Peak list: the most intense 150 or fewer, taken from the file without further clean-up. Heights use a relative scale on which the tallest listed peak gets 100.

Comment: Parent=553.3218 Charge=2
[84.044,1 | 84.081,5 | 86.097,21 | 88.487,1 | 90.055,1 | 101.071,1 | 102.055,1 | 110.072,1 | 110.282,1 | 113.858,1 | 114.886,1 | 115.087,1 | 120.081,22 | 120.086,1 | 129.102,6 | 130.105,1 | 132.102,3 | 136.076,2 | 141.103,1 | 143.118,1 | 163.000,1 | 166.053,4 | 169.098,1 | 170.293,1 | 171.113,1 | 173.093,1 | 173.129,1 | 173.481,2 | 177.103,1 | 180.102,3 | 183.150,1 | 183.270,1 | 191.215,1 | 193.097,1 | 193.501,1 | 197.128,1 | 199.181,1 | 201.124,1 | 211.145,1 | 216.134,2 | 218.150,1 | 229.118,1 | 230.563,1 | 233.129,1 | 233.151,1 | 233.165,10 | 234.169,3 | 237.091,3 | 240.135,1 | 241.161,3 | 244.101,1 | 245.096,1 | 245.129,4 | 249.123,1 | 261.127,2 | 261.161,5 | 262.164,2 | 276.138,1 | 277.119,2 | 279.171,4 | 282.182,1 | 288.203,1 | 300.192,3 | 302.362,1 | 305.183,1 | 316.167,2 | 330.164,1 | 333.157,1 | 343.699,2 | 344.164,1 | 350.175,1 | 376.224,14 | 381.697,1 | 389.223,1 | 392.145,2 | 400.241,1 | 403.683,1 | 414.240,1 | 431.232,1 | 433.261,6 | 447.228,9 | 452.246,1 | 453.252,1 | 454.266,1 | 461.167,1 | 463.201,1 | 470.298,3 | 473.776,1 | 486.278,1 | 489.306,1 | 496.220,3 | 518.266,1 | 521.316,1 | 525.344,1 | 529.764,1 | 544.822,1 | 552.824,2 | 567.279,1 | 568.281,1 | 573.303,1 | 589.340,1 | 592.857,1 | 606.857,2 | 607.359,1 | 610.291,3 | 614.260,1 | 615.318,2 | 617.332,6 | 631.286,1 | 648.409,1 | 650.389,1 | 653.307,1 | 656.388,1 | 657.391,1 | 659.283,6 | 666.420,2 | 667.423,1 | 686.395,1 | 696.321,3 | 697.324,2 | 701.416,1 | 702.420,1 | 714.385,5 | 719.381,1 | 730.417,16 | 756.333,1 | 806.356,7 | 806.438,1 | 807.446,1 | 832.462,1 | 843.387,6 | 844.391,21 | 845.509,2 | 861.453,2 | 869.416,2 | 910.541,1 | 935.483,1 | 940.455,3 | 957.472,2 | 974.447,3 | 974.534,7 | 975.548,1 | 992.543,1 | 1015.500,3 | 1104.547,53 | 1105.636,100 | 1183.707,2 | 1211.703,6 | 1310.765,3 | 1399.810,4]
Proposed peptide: IM(+15.99)KEVIPFL, very high
Mods: oxidation on M2 | Calculated mass: 1104.6253 Da | Mass error: +3.4 ppm | Bond coverage: 8 of 8 | Observed mass: 1104.629 Da | Residues the ladder does not order: none
Fragment matches: 132.102 (y1 +L); 279.171 (y2 +F); 376.224 (y3 +P); 489.306 (y4 +I); 845.509 (y7 +KEV); 992.543 (y8 +M(+15.99)); 261.127 (b2 +IM(+15.99)); 389.223 (b3 +K); 518.266 (b4 +E); 617.332 (b5 +V); 730.417 (b6 +I); 414.240 (b7^2+ +P); 974.534 (b8 +F); 197.128 (b2-CH4SO); 454.266 (b4-CH4SO); 666.420 (b6-CH4SO); 910.541 (b8-CH4SO); 233.129 (a2); 589.340 (a5); 702.420 (a6); 1105.636 (p); 470.298 (internal-KEVI); 84.044 (immonium E-H2O); 84.081 (immonium K-NH3); 86.097 (immonium L/I); 102.055 (immonium E); 120.081 (immonium F); 667.423 (b6-CH4SO isotope)
Likely interfering peptide: FLFEDFSKA, charge 2, m/z 552.28; its peaks: 90.055 (y1); 218.150 (y2); 261.161 (b2); 305.183 (y3); 567.279 (y5); 696.321 (y6); 843.387 (y7)

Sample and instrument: Derived from Homo sapiens. No enzymatic digestion preceded the measurement of these peptides. Mass spectrometer: Orbitrap Fusion.